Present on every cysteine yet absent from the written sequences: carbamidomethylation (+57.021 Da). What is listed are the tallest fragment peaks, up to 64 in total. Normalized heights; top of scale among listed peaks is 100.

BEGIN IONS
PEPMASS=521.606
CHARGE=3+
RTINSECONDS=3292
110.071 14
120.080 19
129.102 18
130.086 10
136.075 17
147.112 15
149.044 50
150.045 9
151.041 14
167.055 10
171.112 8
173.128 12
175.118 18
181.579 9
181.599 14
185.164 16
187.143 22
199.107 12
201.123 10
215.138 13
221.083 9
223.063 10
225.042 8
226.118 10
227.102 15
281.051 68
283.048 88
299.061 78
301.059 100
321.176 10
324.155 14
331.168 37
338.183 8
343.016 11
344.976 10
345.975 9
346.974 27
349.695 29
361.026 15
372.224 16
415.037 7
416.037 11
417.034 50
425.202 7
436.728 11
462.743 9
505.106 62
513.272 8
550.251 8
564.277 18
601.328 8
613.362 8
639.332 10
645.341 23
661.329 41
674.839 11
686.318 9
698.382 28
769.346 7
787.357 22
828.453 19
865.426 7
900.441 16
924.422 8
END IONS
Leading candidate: TITPPEPEPTGAPQK, fairly high, 90%
Elemental formula: C69H111N17O24
Calculated monoisotopic mass: 1561.7988 Da
Matched intensity: 15%
Backbone bonds with an ion: 6 of 14
From protein: Breast carcinoma-amplified sequence 1 (BCAS1, O75363)
Protein positions: 480-494
Taxon: Homo sapiens
Order not shown by the fragments: T1-I2, T3-E6, P7-E8, T10-A12, P13-Q14
Marked peaks:
129.10  y1-H2O
130.09  y1-NH3
147.11  y1
187.14  a2
215.14  b2
349.70  y7²⁺
372.22  y3
462.74  y9²⁺
601.33  y6
639.33  b6
674.84  y13²⁺
698.38  y7
865.43  b8
Further peaks fit a co-eluting peptide: LGERDDTIPPEYR, charge 3, m/z 520.93; its peaks: b2 171.11, y1 175.12, y2 338.18, y4 564.28, y5 661.33, b7 787.36, b8 900.44

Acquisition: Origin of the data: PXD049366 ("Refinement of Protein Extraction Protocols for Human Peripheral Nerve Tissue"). Organism: Homo sapiens. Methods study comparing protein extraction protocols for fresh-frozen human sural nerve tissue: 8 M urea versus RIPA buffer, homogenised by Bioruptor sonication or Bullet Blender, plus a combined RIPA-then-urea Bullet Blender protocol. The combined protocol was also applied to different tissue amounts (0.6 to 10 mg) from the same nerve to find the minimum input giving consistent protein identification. Sample conditions: material: sural nerve tissue, fresh frozen; extract: RIPA buffer then 8 M urea, Bullet Blender; dose: 4700 µg tissue. The protease here was trypsin. Spectra were acquired by HCD fragmentation; the instrument was Orbitrap Eclipse.